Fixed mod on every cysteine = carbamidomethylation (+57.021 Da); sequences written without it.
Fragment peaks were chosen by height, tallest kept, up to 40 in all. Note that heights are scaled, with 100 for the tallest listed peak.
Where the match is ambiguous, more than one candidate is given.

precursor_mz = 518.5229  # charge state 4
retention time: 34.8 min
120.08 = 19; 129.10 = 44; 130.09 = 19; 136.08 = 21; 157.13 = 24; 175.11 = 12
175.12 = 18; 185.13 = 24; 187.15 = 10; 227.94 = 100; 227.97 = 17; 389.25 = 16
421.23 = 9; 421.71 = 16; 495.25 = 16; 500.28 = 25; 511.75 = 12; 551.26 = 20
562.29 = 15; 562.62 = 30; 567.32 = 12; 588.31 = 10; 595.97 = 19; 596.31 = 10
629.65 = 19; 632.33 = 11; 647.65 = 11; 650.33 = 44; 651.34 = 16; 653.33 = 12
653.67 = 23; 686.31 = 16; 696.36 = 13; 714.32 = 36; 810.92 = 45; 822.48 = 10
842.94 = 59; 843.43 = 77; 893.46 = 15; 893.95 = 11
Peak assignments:
175.12 → y1 +R
551.26 → y4 +QM[+15.9949]T
714.32 → y5 +Y
421.71 → y6²⁺ +K
495.25 → y7²⁺ +F
842.94 → y13²⁺
562.29 → y13³⁺
893.46 → y14²⁺ +T
595.97 → y14³⁺
629.65 → y15³⁺ +T
653.33 → y16³⁺ +A
185.13 → b2 +LA
650.33 → y5-CH4SO
157.13 → a2
567.32 → PVRVD internal
696.36 → PVRVDE internal
120.08 → imm. F
136.08 → imm. Y
562.62 → y13³⁺ isotope
653.67 → y16³⁺ isotope
Ranked matches:
1) LATTPVRVDEFKYQM[+15.9949]TR (confidence 50%)
2) IATTPVRVDEFKYQM[+15.9949]TR (confidence 50%)
The I/L forms fit the peaks equally well.
Observed mass: 2070.062 Da

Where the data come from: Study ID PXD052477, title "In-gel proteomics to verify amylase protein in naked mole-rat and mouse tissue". Organisms in this study: Mus musculus and Heterocephalus glaber. Experimental condition: extract: in-gel tryptic digest. Proteins were proteolysed with trypsin. The instrument was Orbitrap Exploris 480, and the fragmentation method was HCD.